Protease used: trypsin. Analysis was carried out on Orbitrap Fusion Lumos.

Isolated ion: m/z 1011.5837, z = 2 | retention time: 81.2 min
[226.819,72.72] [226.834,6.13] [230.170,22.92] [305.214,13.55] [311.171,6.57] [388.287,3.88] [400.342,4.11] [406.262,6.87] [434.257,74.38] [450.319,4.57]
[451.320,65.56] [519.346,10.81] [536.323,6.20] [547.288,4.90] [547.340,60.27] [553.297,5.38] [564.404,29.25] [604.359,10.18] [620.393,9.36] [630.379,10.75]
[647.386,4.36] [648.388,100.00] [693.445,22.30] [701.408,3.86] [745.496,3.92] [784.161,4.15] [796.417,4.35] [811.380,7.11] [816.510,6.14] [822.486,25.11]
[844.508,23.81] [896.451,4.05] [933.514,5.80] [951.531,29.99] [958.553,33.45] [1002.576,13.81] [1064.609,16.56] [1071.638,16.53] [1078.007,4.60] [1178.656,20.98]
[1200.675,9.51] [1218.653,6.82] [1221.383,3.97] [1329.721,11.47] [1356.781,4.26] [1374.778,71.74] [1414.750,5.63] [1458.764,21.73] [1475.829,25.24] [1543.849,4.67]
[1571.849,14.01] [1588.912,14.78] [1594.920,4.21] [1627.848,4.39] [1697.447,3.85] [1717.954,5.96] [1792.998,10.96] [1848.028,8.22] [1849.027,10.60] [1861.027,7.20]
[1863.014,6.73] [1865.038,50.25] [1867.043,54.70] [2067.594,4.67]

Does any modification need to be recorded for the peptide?
Yes. To report: a TMTpro tag on the N-terminus and a TMTpro tag on K12.

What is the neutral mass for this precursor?
It comes to 2021.153 Da, via (m/z − 1.00728) × 2.

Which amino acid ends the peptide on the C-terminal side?
Lysine, symbol K.

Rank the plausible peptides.
[TMTpro]-EITPVNIEEELK[TMTpro] - confident, 99%

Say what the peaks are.
y1 at 451.320 | y2 at 564.404 | y3 at 693.445 | y4 at 822.486 | y5 at 951.531 | y6 at 1064.609 | y7 at 1178.656 | y9 at 1374.778 | y10 at 1475.829 | y11 at 1588.912 | b1 at 434.257 | b2 at 547.340 | b3 at 648.388 | b5 at 844.508 | b6 at 958.553 | b7 at 1071.638 | b8 at 1200.675 | b9 at 1329.721 | b10 at 1458.764 | b11 at 1571.849 | y5-18 at 933.514 | b3-18 at 630.379 | a1 at 406.262 | a2 at 519.346 | a3 at 620.393 | a5 at 816.510 | a11 at 1543.849 | precursor-18^2+ at 1002.576 | internal-PVN at 311.171 | internal-PVNIE at 553.297 | whole tag at 305.214

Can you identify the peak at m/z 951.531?
For m/z 951.531, the assignment is y5: the last 5 residues (EEELK), charge 1+.

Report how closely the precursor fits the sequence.
-0.7 ppm, based on a calculated m/z of 1011.5844.